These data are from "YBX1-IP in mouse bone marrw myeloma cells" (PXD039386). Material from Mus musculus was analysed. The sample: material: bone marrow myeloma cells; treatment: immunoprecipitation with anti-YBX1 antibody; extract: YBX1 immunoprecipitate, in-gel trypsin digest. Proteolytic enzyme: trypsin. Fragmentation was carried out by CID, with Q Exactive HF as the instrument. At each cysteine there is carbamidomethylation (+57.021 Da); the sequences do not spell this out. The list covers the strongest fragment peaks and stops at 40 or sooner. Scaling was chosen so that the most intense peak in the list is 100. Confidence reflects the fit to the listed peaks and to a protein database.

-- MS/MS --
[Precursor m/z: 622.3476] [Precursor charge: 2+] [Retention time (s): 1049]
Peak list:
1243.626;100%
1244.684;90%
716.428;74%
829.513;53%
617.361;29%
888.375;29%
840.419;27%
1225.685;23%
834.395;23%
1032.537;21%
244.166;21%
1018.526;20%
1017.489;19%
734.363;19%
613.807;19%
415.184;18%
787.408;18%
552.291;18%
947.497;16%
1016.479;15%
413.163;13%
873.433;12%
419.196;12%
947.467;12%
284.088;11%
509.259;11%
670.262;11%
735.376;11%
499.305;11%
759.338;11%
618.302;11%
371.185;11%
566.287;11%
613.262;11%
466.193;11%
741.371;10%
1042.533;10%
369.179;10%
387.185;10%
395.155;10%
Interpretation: EGDLIVEVNKK
ID confidence: 0.90
PTMs: none | Elemental formula: C54H94N14O19 | Calculated monoisotopic mass: 1242.6820 Da | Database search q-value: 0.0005 | Protein match: Membrane-associated guanylate kinase, WW and PDZ domain-containing protein 1 (Magi1, Q6RHR9) | Precursor neutral mass: 1242.681 Da | Order not shown by the fragments: E1-L4, E7-K11
Peak labels: b3-H2O (284.088) | a4 (387.185) | b4 (415.184) | y5 (617.361) | y6 (716.428) | y7 (829.513)